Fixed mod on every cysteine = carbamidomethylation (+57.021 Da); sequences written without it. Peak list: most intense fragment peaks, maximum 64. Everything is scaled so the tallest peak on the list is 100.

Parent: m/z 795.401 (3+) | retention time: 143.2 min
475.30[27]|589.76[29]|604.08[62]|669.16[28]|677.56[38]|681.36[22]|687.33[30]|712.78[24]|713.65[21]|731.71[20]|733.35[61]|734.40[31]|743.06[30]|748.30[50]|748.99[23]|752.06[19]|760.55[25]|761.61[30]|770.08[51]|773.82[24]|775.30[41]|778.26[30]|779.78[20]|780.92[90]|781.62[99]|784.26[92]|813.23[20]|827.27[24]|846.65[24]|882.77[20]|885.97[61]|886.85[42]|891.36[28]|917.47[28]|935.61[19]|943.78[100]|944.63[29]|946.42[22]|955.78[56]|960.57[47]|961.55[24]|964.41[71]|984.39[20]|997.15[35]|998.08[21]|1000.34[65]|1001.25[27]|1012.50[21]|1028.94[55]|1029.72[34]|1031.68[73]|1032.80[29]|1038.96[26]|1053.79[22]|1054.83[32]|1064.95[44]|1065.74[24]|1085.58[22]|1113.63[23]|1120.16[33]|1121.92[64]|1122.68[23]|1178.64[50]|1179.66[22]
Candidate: (carb)-VNELDERIGHFANIEETLNK - likely, 70%
Precursor neutral mass: 2383.181 Da
Fragment matches: 943.78 y16^2; 1031.68 y9; 1000.34 y17^2; 1121.92 y19^2; 604.08 b10^2; 733.35 y6; 885.97 y15^2; 955.78 b16^2; 770.08 b13^2; 748.30 y19^3; 1178.64 y10; 960.57 y8; 1064.95 y18^2; 677.56 b11^2; 734.40 y6 iso1; 687.33 y12^2; 1032.80 y9 iso1; 589.76 y10^2; 891.36 b15^2; 475.30 y4; 961.55 y8 iso1; 846.65 y7; 712.78 b12^2; 1053.79 b18-H2O^2; 1179.66 y10 iso1; 1012.50 b8

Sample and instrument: The sample under study is from Bacillus subtilis subsp. subtilis str. 168. Sample details: strain: 168 trp+; material: cells; extract: Lys-C digest; method: LTQ Orbitrap Elite, CID. The peptide ions were fragmented by CID. Expect fragment mass errors of up to 0.5 m/z.